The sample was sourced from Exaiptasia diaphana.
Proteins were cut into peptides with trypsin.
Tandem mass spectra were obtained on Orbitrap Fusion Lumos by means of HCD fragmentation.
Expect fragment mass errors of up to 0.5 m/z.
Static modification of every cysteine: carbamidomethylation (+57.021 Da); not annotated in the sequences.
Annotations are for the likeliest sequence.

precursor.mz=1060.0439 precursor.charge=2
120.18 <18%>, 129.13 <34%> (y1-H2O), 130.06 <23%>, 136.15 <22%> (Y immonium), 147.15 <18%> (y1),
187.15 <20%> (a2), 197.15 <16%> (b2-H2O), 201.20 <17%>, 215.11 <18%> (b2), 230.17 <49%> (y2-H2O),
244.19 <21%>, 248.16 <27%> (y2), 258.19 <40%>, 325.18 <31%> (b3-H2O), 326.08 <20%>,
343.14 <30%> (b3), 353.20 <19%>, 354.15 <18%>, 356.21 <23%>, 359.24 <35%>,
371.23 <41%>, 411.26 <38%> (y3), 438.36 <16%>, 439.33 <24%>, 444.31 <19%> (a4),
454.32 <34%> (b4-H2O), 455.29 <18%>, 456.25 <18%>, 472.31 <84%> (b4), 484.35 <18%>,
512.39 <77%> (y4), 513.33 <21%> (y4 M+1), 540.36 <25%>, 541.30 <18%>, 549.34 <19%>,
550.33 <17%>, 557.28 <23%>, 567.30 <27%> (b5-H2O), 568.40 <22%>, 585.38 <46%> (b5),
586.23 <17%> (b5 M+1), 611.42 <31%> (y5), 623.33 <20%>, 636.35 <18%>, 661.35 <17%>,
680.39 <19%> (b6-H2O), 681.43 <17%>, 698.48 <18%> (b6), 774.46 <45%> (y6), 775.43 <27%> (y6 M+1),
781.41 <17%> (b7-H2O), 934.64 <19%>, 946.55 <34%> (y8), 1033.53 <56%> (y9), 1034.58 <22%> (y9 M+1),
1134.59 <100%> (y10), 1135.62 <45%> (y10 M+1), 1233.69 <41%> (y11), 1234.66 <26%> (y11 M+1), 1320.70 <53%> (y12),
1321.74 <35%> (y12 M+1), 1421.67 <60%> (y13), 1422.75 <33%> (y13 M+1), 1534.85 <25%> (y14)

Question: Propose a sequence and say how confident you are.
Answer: LTQELLTSVTSGDYVTYTK
Estimated probability: 99%